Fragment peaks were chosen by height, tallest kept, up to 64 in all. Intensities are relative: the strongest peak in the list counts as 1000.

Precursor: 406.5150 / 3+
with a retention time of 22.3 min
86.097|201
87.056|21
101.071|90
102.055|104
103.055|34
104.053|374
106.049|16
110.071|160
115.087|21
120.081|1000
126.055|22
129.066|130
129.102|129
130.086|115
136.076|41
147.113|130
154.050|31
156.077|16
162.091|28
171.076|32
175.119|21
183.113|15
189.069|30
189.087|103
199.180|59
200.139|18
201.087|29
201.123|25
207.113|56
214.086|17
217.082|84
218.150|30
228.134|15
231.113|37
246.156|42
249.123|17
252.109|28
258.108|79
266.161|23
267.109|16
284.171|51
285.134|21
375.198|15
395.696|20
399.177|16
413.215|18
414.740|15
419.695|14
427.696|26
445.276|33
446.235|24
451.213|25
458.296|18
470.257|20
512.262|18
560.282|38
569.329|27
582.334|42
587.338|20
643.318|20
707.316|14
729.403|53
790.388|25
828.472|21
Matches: {"FSEFM(ox)FEHK": "99%"}
Modified residues: oxidation on M5
Explained intensity: 62%
Bonds covered: 6 of 8
Protein: Exported protein (VSAL_II0489, B6ERB2)
Protein positions: 292-300
Observed mass: 1216.523 Da
Order not fixed by the main ion series: F1-E3
Peak assignments: [(147.113, "y1"), (284.171, "y2"), (413.215, "y3"), (207.113, "y3^2"), (560.282, "y4"), (707.316, "y5"), (427.696, "y6^2"), (129.102, "y1-H2O"), (130.086, "y1-NH3"), (266.161, "y2-H2O"), (643.318, "y5-CH4SO"), (790.388, "y6-CH4SO"), (395.696, "y6-CH4SO^2"), (189.087, "int(SE-CO)"), (217.082, "int(SE)"), (267.109, "int(EH)"), (102.055, "immonium E"), (104.053, "immonium M"), (110.071, "immonium H"), (120.081, "immonium F")]
Probably co-isolated: MGAEVFHNLAK, charge 3, m/z 406.21; its peaks: b2 189.069, y2 218.150, y4 445.276, y5 582.334, y6 729.403, y7 828.472

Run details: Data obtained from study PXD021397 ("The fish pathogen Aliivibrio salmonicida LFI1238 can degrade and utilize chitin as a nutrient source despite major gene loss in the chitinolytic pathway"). Source organism: Aliivibrio salmonicida LFI1238. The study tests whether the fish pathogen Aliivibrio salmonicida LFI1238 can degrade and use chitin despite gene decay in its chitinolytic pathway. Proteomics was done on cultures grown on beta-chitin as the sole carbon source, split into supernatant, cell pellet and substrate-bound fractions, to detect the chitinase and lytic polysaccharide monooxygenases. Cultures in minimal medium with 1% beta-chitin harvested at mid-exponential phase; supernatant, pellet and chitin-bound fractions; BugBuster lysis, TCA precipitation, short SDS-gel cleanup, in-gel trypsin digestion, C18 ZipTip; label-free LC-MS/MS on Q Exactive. Proteolytic enzyme: trypsin. Note that the data were acquired on Q Exactive with HCD fragmentation.